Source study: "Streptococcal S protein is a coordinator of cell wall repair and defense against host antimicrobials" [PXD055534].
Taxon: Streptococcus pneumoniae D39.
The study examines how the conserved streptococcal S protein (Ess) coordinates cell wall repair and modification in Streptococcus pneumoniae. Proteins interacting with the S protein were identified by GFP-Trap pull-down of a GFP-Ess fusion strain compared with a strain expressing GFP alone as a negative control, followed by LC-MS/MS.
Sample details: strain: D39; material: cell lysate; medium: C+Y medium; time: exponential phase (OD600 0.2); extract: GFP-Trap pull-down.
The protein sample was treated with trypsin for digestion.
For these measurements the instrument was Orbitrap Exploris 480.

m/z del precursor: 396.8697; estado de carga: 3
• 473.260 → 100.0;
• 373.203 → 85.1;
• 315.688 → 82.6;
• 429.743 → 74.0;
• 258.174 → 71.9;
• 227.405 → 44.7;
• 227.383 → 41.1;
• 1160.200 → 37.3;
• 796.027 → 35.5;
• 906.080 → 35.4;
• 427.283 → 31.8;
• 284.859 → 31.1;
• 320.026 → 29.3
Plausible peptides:
  NESLDDALRR (confidence 99%)
Chemical formula: C47H81N17O19
Monoisotopic mass: 1187.5895 Da
Precursor mass error: -1.8 ppm
Matched intensity: 59%
Bond coverage: 5 of 9
Protein's organism: Streptococcus pneumoniae
Residues whose order the peaks leave open: N1-E2, A7-R10
Peak labels: y4++ 258.174 | y5++ 315.688 | y6++ 373.203 | y7++ 429.743 | y8++ 473.260